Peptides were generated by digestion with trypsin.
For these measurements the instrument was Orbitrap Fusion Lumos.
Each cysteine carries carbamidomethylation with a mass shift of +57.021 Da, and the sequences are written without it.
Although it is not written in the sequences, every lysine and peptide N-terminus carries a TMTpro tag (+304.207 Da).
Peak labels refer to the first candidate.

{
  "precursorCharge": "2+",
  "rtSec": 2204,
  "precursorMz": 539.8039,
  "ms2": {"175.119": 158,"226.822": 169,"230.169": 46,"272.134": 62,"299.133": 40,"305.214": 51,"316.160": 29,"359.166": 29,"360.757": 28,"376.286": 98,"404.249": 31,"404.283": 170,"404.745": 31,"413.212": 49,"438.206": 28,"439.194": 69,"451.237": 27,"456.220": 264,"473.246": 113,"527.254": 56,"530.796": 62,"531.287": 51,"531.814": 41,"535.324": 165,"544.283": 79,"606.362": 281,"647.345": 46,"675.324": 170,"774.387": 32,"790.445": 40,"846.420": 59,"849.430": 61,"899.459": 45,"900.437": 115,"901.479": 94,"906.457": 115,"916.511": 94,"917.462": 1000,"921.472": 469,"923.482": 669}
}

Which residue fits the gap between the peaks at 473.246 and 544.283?
Here the gap is 71.037, a match for alanine (A) with its residue mass of 71.037.

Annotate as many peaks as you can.
606.362 b3; 456.220 y4-NH3; 404.283 b1; 675.324 y6; 535.324 b2; 175.119 y1; 473.246 y4; 376.286 a1; 544.283 y5; 272.134 y2-NH3; 530.796 p-H2O++; 527.254 y5-NH3; 531.287 p-NH3++; 305.214 tag ion; 299.133 int(PSN); 790.445 b5; 359.166 y3-NH3

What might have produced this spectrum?
VMAPSNR
Confidence in the match: near certain, 99%